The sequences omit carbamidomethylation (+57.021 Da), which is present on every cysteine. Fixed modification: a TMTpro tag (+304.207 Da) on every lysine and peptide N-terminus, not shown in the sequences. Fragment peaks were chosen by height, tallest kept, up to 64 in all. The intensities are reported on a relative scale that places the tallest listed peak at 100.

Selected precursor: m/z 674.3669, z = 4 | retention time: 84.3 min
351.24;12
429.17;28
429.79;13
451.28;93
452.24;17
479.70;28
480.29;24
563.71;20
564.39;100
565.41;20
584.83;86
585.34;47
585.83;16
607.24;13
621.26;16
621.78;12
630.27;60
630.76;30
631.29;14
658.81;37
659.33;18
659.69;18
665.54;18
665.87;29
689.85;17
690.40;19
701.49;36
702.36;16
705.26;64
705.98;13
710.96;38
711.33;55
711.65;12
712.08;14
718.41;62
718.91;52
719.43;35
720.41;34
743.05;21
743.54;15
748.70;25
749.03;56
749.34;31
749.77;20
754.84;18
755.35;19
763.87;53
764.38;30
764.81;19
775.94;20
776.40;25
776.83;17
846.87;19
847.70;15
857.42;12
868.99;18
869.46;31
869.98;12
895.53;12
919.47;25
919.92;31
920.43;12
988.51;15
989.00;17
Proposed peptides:
1. MGNLHTWDGPLPPSWHIK (0.99)
Modifications: only the fixed ones; Molecular formula: C113[13C]14H190N28[15N]4O30S; Calculated monoisotopic mass: 2693.4397 Da; Mass error: -0.5 ppm; Share of listed intensity explained: 44%; Cleavages seen: 10 of 17; Order taken from the database: M1-N3, L4-H5, P10-L11, P12-W15
Annotated peaks: {"y2+": 564.39, "y1+": 451.28, "y7++": 584.83, "y10++": 718.41, "b8++": 630.27, "b17+++": 749.03, "b16+++": 711.33, "b11++": 763.87, "b9++": 658.81, "y3+": 701.49, "y13++": 919.92, "y11++": 775.94, "y2+ isotope": 565.41, "y12++": 868.99, "y9++": 689.85, "y1+ isotope": 452.24, "y14++ or b15-H2O++": 988.51, "b3+": 607.24, "b5+": 857.42}

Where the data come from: Sample organism: Macaca mulatta. The sample: run type: fraction series; material: seminal fluid; mixed conditions: pre-THC, moderate THC, heavy THC and post-discontinuation samples plus pooled reference. The proteins underwent trypsin digestion. Tandem mass spectra were obtained on Orbitrap Fusion. MS2 resolution: low (0.5 m/z tolerance).